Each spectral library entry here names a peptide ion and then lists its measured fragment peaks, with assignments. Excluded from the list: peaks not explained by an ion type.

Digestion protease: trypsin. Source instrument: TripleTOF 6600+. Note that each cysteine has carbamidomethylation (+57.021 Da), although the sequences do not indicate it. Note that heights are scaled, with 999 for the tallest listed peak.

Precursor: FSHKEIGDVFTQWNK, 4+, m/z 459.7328
<120.080, 999> [F immonium]  <914.434, 483> [b8]  <676.344, 442> [y5]  <558.271, 413> [y4-NH3]  <447.237, 407> [y3]  <575.294, 354> [y4]  <1160.569, 294> [b10]  <1013.503, 170> [b9]  <129.102, 97> [y1-H2O]  <557.281, 96> [y4-H2O]
<1132.579, 91> [a10]  <659.314, 90> [y5-NH3]  <896.431, 90> [b8-H2O]  <159.091, 85> [W immonium]  <1243.604, 75> [b11-H2O]  <261.153, 70> [y2]  <230.113, 57> [int. TQ]  <742.389, 50> [b6]  <805.397, 48> [y6-H2O]  <235.107, 45> [b2]
<629.304, 40> [b5]  <448.721, 35> [b8-H2O++]  <823.405, 35> [y6]  <266.159, 30> [int. HK]  <372.166, 30> [b3]  <249.125, 28> [int. FT]  <338.673, 28> [y5++]  <430.212, 26> [y3-NH3]  <244.131, 25> [y2-NH3]
Confidence: 99%

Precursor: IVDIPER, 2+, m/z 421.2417
<629.322, 999> [y5]  <185.166, 375> [a2]  <213.159, 283> [b2]  <728.401, 188> [y6]  <175.118, 157> [y1]  <401.216, 157> [y3]  <514.299, 157> [y4]  <158.090, 63> [y1-NH3]
Confidence: 98%